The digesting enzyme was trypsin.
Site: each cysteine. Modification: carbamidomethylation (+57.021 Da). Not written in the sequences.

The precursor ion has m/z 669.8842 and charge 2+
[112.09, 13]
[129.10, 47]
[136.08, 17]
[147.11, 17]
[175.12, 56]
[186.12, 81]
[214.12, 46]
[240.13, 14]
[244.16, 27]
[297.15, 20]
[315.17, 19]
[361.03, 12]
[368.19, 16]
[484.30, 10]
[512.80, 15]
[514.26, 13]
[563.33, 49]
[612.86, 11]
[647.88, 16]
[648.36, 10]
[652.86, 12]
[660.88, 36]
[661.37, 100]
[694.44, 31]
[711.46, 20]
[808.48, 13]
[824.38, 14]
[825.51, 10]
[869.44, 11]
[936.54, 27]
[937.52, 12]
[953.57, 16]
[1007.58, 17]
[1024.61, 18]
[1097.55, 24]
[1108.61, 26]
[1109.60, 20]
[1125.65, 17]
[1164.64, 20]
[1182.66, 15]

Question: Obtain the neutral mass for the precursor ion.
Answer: (m/z − 1.00728) × 2 = 1337.754 Da.

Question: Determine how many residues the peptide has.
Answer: Residue count: 13.

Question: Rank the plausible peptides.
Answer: NVTAGANPIGIRR
P(correct): 0.99
Alternative assignments: none close

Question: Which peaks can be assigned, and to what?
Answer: 112.09 R-NH3 immonium; 175.12 y1; 186.12 a2; 214.12 b2; 297.15 b3-H2O; 315.17 b3; 368.19 b4-H2O; 484.30 y4-NH3; 512.80 y10^2+; 514.26 b6; 563.33 y11^2+; 612.86 y12^2+; 660.88 precursor-H2O^2+; 661.37 precursor-NH3^2+; 694.44 y6-NH3; 711.46 y6; 808.48 y7-NH3; 825.51 y7; 936.54 y9-NH3; 953.57 y9; 1007.58 y10-NH3; 1108.61 y11-NH3; 1125.65 y11; 1164.64 b12

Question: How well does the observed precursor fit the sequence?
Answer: The m/z calculates to 669.8837, so the error is +0.8 ppm.

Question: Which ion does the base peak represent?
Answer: m/z: 661.37 | Ion: precursor-NH3^2+ | Description: the whole peptide after loss of ammonia

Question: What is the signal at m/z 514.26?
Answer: The peak at m/z 514.26 is assigned to b6, which represents the first 6 residues (NVTAGA), charge 1+.